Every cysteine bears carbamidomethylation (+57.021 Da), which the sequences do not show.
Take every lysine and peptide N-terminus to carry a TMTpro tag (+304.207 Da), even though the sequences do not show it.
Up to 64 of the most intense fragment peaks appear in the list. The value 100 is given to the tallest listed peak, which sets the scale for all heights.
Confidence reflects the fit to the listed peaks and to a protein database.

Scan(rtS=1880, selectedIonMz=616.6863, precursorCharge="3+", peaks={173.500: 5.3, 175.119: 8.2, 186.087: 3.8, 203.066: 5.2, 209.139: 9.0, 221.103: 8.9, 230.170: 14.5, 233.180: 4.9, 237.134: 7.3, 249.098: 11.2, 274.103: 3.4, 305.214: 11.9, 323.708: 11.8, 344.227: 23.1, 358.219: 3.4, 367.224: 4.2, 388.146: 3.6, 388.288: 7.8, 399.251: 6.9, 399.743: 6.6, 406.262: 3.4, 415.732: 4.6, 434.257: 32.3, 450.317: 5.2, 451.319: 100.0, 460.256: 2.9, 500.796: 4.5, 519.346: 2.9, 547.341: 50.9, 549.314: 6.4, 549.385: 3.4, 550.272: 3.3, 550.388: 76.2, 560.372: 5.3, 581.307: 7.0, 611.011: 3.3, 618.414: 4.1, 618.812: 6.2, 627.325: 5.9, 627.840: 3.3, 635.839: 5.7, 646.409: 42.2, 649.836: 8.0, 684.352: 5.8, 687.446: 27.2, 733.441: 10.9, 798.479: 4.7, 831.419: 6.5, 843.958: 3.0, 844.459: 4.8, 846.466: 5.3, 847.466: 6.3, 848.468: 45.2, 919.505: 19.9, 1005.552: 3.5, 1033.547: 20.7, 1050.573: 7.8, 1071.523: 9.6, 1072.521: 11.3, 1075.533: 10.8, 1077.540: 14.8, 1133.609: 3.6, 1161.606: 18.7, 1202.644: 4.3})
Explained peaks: 451.32: y1, 550.39: y2, 687.45: y3, 344.23: y3^2+, 500.80: y6^2+, 1202.64: y8, 434.26: b1, 547.34: b2, 646.41: b3, 733.44: b4, 848.47: b5, 919.51: b6, 1033.55: b7, 1161.61: b8, 649.84: b9^2+, 798.48: y4-17, 399.74: y4-17^2+, 406.26: a1, 519.35: a2, 618.41: a3, 1005.55: a7, 1133.61: a8, 611.01: p-17^3+, 186.09: internal AN, 203.07: internal SD, 209.14: internal HV-28, 237.13: internal HV, 274.10: internal SDA, 388.15: internal SDAN, 305.21: cleaved tag
Potential peptides:
#1 ELVSDANQHVK	almost certain, 99%
Modifications: only the fixed ones; Formula: C68[13C]14H136N18[15N]4O25; Intensity explained: 71%; Cleavages seen: 10 of 10; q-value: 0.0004; Protein: Protein phosphatase 2 scaffold subunit A alpha (Ppp2r1a, A0ABK0M661); Measured neutral mass: 1847.037 Da; Residues whose order the peaks leave open: none

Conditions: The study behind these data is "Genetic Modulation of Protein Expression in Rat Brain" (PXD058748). Organism of origin: Rattus norvegicus. For digestion, trypsin was used. The instrument in this experiment was Orbitrap Fusion; ions were fragmented by HCD.